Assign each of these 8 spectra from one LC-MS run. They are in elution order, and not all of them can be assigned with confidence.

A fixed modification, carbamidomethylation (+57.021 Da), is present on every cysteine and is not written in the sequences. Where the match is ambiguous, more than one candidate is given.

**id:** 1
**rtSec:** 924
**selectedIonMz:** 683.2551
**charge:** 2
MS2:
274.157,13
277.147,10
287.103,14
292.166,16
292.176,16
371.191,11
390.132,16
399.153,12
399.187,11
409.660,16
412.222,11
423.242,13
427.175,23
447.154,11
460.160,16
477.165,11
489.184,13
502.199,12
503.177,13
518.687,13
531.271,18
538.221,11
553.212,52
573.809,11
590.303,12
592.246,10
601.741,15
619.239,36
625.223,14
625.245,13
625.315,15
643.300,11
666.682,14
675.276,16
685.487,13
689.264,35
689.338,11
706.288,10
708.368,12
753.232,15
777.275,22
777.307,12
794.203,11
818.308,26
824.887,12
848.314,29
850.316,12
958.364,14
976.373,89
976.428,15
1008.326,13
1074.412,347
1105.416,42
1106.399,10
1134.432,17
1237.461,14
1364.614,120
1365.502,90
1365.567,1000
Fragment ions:
mz,ion
689.264,y5
818.308,y6 +E
409.660,y6 2+
976.373,y8 +SA
1105.416,y9 +E
553.212,y9 2+
390.132,b3 +MEE
477.165,b4 +S
958.364,y8-H2O
1365.502,precursor
Possible sequences: {"MEESAEY[+79.9663]EAAR": "highly likely"}

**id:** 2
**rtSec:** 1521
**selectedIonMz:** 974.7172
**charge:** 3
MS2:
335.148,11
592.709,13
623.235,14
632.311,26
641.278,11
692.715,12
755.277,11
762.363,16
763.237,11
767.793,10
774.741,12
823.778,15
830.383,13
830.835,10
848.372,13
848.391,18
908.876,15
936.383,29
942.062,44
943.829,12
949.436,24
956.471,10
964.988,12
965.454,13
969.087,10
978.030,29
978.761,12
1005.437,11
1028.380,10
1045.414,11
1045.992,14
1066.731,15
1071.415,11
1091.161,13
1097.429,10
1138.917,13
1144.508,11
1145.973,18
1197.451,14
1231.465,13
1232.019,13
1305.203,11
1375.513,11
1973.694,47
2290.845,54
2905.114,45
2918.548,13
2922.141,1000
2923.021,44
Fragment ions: none made
Possible sequences: no peptide assigned

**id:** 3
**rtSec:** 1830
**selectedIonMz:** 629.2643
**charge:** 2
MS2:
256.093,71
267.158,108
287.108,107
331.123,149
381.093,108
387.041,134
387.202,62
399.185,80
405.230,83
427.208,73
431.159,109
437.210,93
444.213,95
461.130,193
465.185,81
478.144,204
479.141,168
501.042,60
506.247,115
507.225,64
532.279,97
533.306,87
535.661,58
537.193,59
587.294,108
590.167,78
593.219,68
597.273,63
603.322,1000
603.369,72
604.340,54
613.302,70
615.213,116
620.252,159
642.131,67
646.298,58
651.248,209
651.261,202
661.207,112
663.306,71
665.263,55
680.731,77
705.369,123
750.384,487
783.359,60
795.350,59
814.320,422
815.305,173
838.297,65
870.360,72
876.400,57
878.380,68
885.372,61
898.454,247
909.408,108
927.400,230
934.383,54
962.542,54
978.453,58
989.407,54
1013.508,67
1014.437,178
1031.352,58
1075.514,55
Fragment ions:
mz,ion
651.248,y5
814.320,y6 +Y
927.400,y7 +I
1014.437,y8 +S
331.123,b4
444.213,b5 +I
620.252,precursor-H2O 2+
Possible sequences: {"GGESIYGGY[+79.9663]FK": "highly likely"}

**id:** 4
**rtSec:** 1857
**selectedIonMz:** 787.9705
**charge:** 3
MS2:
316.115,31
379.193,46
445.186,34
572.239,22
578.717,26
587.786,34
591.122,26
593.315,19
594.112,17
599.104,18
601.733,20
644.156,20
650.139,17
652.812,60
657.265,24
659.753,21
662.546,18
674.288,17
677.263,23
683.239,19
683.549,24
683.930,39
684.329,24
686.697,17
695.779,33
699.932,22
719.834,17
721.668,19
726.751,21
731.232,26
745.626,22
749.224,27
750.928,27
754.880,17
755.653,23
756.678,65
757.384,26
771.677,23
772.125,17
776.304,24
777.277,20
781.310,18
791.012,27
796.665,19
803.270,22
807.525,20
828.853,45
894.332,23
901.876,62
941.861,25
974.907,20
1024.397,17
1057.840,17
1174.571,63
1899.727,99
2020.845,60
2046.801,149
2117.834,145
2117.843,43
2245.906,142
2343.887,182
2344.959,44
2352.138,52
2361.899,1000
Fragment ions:
mz,ion
757.384,y7
379.193,y7 2+
1174.571,y11
587.786,y11 2+
828.853,y14 2+ +S[+79.9663]WE
1899.727,y15 +Y[+79.9663]
2046.801,y16 +F
2117.834,y17 +A
316.115,b3 +EDA
803.270,b12 2+
941.861,y15-NH3 2+
974.907,y16-H3PO4 2+
2361.899,precursor
Possible sequences: {"EDAFY[+79.9663]S[+79.9663]WESSKDPAEQQGK": "highly likely"}

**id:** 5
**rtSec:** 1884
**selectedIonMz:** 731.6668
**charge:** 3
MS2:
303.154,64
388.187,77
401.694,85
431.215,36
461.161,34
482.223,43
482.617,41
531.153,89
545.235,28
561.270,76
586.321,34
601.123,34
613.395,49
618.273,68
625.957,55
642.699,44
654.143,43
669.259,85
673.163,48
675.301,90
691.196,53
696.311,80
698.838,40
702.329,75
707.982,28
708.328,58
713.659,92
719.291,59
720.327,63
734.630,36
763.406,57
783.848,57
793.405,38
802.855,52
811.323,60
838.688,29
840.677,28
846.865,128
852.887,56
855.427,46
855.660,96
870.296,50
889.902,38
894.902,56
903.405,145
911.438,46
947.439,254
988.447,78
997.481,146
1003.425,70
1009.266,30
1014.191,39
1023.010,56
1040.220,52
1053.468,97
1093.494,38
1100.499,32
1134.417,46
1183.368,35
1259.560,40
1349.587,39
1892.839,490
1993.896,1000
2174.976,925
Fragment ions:
mz,ion
586.321,y5
1100.499,y8 +DRY[+79.9663]
846.865,y13 2+
903.405,y14 2+ +L
1892.839,y15 +S
1993.896,y16 +T
388.187,b4
811.323,y6-H2O
894.902,y14-NH3 2+
988.447,y16-H2O 2+
431.215,internal TSLE
Possible sequences: {"AQTSLESQFTDRY[+79.9663]PDNLK": "more likely than not", "AQTSLES[+79.9663]QFTDRYPDNLK": "less likely"}

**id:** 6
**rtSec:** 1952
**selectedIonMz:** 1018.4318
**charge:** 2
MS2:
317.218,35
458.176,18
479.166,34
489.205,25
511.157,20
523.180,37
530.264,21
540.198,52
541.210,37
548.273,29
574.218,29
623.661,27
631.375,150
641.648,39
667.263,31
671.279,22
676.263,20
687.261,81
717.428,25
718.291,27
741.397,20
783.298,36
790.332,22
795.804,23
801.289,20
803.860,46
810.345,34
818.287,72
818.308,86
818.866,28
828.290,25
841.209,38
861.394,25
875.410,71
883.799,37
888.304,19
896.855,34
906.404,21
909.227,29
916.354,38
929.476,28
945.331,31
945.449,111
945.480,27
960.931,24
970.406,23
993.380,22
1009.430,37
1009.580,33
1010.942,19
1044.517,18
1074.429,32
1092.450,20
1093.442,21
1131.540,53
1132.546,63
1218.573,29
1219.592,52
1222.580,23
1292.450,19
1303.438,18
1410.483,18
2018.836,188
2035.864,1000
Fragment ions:
mz,ion
317.218,y3 +AVK
631.375,y6 +SNL
945.449,y8 +AY[+79.9663]
1044.517,y9 +V
1131.540,y10 +S
1218.573,y11 +S
803.860,y14 2+ +QEM
687.261,b6
818.308,b7 +M
540.198,b5-H2O
888.304,b8-NH3
1009.430,precursor-H2O 2+
2035.864,precursor
1132.546,y10 isotope
Possible sequences: {"EDANQEMSSVAY[+79.9663]SNLAVK": "highly likely"}

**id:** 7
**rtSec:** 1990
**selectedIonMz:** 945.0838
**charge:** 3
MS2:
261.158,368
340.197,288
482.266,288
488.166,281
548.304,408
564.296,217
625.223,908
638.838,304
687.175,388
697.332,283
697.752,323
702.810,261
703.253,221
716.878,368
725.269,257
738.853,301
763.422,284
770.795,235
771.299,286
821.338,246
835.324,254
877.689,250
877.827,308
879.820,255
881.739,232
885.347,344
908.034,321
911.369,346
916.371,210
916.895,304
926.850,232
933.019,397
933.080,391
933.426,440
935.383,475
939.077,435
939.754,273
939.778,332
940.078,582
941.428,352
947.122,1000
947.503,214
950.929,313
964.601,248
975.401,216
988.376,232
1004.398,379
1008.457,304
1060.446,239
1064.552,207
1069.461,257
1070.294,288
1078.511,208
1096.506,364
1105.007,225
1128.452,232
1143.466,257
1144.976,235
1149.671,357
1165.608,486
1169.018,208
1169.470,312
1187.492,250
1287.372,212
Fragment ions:
mz,ion
261.158,y2 +NK
548.304,y5 +SLS
482.266,y9 2+
1064.552,y10 +T
1165.608,y11 +T
1105.007,y19 2+
625.223,b5
821.338,b7 +PV
935.383,b8 +N
770.795,b12 2+
885.347,b14 2+ +QT
1143.466,b19 2+
941.428,y16-NH3 2+
1096.506,y19-NH3 2+
1004.398,b9-H2O
926.850,b15-H2O 2+
939.077,precursor-H2O 3+
488.166,internal QDDE
771.299,b12 2+ isotope
Possible sequences: {"HQDDEPVNSQY[+79.9663]FQTTSTNLSLSNK": "highly likely"}

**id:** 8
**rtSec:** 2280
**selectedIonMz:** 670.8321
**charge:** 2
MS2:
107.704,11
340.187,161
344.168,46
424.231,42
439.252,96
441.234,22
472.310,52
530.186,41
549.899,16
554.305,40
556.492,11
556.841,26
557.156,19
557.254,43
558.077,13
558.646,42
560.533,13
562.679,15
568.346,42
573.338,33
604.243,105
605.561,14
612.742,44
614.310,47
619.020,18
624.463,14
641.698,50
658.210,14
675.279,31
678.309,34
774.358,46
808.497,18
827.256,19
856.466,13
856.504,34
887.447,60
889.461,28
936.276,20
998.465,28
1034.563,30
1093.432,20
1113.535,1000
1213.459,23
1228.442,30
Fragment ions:
mz,ion
604.243,y4
675.279,y5 +A
774.358,y6 +V
887.447,y7 +I
1113.535,y9 +PE
998.465,y8-H2O
340.187,internal IPE
439.252,internal PEIV
Possible sequences: {"NIPEIVAVY[+79.9663]SR": "almost certain"}

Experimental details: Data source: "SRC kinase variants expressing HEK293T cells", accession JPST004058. Sample from Homo sapiens. The digestion used trypsin.